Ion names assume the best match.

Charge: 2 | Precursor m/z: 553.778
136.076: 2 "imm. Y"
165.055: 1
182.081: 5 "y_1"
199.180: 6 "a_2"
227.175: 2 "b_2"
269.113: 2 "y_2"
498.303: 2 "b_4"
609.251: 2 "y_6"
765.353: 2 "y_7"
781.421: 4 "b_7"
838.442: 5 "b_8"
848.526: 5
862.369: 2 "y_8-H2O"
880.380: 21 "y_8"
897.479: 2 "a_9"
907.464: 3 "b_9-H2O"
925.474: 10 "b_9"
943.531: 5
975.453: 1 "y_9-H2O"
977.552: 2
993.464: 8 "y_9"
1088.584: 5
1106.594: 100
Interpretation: LLDRPGEGSY [confident]
Mods: none | Elemental formula: C48H75N13O17 | Protein match: Periphilin-1 (PPHLN1, Q8NEY8) | Location: 40-49 | Species: Homo sapiens

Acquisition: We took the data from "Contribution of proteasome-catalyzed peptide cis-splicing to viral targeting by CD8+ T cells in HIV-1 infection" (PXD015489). The sample under study is from Homo sapiens. The sample: strain: C8166; material: T cell line cells; treatment: uninfected; extract: HLA class I-bound peptides (W6/32 immunoprecipitation). No protease was added before measurement. Recorded on Orbitrap Fusion Lumos.